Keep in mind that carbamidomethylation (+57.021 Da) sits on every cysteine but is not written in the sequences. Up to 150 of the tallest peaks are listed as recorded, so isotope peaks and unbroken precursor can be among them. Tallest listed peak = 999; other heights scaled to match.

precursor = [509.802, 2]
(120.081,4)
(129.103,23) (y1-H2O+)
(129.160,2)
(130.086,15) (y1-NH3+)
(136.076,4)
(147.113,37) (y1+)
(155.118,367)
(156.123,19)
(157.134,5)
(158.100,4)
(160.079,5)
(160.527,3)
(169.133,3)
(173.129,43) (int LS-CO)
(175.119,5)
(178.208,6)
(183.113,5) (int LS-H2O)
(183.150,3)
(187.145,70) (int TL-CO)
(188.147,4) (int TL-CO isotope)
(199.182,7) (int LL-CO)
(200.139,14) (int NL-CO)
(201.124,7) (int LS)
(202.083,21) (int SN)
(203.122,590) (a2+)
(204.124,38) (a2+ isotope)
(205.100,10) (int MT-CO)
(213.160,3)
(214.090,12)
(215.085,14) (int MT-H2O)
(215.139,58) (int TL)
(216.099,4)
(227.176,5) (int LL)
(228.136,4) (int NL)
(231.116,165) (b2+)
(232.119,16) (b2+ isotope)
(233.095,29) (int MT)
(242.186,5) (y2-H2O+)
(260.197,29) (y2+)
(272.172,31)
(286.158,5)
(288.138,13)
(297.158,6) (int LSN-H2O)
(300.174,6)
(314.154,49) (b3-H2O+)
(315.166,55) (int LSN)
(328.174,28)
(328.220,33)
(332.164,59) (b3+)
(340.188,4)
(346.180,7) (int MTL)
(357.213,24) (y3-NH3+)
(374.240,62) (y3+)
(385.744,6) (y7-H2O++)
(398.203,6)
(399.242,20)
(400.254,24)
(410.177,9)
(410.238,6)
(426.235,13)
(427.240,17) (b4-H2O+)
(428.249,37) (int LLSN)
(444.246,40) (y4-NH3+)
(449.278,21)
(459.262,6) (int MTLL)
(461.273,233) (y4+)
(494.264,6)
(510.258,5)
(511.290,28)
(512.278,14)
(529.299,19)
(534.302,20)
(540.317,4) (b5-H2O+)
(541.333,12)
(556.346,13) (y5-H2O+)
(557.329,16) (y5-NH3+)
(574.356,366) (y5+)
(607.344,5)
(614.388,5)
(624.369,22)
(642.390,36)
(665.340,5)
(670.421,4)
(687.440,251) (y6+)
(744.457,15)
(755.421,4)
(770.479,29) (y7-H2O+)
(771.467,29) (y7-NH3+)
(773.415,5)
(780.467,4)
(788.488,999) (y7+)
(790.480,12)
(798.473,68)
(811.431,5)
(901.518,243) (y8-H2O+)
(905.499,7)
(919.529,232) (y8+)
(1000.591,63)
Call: VMTLLSNLK
Confidence: secure, 99%
PTMs: none
Cleavages seen: 8 of 8
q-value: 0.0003
From protein: Golgin subfamily A member 2 (LOC113501252, A0A7E5WBU3)
Location: 665-673
Taxon: Trichoplusia ni

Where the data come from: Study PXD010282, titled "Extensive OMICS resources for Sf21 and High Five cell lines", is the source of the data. The study covers Spodoptera frugiperda and Trichoplusia ni. Recorded for this sample: strain: High Five; material: cells; extract: tryptic peptides, high pH reversed-phase prefractionated; method: MaxQuant Andromeda peak list, HCD FTMS. The proteins underwent trypsin digestion. These are deconvoluted peaks, so an ion of higher charge, the precursor included, can appear at its 1+ m/z.